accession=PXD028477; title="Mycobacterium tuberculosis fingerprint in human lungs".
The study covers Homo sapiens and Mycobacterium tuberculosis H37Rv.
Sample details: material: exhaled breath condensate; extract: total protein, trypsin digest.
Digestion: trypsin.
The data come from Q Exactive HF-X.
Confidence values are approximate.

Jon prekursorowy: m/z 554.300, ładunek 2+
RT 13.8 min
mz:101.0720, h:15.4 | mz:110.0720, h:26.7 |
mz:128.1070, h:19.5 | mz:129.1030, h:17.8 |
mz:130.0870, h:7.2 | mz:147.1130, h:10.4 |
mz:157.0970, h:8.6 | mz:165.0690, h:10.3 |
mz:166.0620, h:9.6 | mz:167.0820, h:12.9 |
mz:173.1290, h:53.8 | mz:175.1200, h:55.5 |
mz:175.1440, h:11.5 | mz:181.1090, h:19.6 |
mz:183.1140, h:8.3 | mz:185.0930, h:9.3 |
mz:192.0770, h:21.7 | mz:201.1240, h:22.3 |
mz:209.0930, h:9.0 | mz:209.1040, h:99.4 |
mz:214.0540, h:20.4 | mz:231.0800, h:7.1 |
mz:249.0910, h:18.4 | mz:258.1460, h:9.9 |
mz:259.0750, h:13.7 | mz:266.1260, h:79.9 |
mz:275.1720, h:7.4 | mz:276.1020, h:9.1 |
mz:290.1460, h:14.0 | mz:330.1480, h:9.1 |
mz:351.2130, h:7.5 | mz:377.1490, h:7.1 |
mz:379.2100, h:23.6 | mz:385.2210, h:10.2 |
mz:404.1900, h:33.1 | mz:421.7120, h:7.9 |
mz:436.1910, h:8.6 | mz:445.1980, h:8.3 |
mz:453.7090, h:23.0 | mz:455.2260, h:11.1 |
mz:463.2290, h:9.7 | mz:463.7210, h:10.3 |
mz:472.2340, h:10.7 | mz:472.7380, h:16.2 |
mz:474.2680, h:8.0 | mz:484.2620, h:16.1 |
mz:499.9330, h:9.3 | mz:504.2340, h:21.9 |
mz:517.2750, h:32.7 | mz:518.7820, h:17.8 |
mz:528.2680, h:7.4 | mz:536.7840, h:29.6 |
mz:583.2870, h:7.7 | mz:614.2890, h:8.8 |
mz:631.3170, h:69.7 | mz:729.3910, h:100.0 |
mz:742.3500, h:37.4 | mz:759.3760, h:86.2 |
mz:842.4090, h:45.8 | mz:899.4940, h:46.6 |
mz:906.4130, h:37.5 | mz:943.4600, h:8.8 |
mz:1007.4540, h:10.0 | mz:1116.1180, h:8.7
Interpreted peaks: 147.1130 (y1), 275.1720 (y2), 474.2680 (y4), 729.3910 (y7), 899.4940 (y9), 518.7820 (y10++), 209.1040 (b2), 266.1260 (b3), 379.2100 (b4), 129.1030 (y1-H2O), 130.0870 (y1-NH3), 258.1460 (y2-NH3), 385.2210 (y3-H2O), 472.7380 (b10-NH3++), 181.1090 (a2), 351.2130 (a4), 455.2260 (internal-PSAAQ), 583.2870 (internal-PSAAQQ), 101.0720 (Q immonium), 110.0720 (H immonium)
Assignment: AHGLPSAAQQK
Confidence: 99%
Modifications: none
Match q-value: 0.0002
Taxon: Mycobacterium tuberculosis
Neutral mass: 1106.585 Da
Looks chimeric with: VTM[Oxidation]QNLNDR/2 at m/z 553.77, with 175.1200 (y1), 201.1240 (b2), 290.1460 (y2), 404.1900 (y3), 517.2750 (y4), 631.3170 (y5), 759.3760 (y6), 906.4130 (y7), 1007.4540 (y8)